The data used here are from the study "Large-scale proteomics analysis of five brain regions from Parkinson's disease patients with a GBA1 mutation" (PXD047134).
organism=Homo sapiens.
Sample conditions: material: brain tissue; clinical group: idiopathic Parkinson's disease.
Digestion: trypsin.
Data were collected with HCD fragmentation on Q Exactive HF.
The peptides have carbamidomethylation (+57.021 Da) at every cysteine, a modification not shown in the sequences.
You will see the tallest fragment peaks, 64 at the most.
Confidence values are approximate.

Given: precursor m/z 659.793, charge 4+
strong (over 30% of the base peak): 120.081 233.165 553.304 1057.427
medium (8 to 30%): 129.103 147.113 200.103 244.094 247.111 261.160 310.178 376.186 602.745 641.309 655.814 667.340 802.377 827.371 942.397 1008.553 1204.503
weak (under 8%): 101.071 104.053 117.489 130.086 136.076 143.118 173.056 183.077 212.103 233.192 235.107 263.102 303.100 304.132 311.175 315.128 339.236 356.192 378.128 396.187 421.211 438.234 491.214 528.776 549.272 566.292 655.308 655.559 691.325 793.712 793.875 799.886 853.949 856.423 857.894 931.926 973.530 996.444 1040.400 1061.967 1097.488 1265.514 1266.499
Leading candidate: AQDGAAMEMQPLKSEEGGDGDEKDK (high)
Modifications: none
Monoisotopic mass: 2635.1378 Da
Backbone bonds with an ion: 10 of 24
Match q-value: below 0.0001
From protein: Plasma membrane calcium-transporting ATPase 1 (ATP2B1, P20020)
Protein positions: 325-349
Annotation: immonium Q (101.071), immonium M (104.053), y1-H2O+ (129.103), y1-NH3+ (130.086), y1+ (147.113), b2-NH3+ (183.077), b2+ (200.103), b3+ (315.128), y6+ (691.325), y15++ (802.377), y16-NH3++ (857.894), y17++ (931.926), y18++ (996.444), y19++ (1061.967), y20++ (1097.488), y12+ (1265.514)
Likely co-fragmented peptide: LFDDCTQQYK [z=2] - b2+ (261.160), y2+ (310.178), b3+ (376.186), y3+ (438.234), b4+ (491.214), y4+ (566.292), y5+ (667.340), y6+ (827.371), y7+ (942.397), y8+ (1057.427)